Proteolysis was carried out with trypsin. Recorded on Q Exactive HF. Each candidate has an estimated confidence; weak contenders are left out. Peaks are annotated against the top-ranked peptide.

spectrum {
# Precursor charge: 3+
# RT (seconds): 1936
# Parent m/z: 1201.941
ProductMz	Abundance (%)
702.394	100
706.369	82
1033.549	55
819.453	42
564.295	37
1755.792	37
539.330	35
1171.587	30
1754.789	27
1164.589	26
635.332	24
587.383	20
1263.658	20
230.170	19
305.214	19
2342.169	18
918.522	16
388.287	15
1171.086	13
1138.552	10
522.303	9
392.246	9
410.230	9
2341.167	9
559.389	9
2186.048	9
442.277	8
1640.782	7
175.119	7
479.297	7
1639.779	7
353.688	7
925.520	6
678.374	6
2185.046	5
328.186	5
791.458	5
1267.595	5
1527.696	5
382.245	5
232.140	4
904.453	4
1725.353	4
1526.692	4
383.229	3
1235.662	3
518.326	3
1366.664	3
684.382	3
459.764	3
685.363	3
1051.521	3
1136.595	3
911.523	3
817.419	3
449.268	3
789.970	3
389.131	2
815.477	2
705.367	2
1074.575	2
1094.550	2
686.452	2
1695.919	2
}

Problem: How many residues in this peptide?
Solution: 28 residues.

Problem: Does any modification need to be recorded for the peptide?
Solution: Yes. Mods: a TMTpro tag on the N-terminus, a TMTpro tag on K13 and carbamidomethylation on C16.

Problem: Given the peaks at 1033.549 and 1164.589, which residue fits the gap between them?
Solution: Taking the difference yields 131.040, in agreement with methionine (M), residue mass 131.040.

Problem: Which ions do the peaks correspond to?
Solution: y6 702.394, b5 706.369, b8 1033.549, b6 819.453, b3 564.295, y15 M+1 1755.792, y5 539.330, y18(2+) M+1 1171.587, y15 1754.789, b9 1164.589, b4 635.332, internal PGK(+304.21) 587.383, b10 1263.658, cleaved tag 305.214, y18 M+1 2342.169, b7 918.522, y18(2+) 1171.086, y10 1138.552, y5-NH3 522.303, b1 392.246, y18 2341.167, y4 442.277, y1 175.119, b13(2+) 925.520, a5 678.374, internal IVD 328.186, a6 791.458, y11 1267.595, y13 M+1 1527.696, y2 232.140, y8 904.453, y13 1526.692, a10 1235.662, y12 1366.664, y6-NH3 685.363, y9 1051.521, a9 1136.595, y7 817.419, b2 449.268, internal PMC(+57.02) 389.131, internal PGK(+304.21)PM 815.477, internal VPGK(+304.21) 686.452

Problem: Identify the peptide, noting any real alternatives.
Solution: (+304.21)-SGDAAIVDMVPGK(+304.21)PMC(+57.02)VESFSDYPPLGR, 99%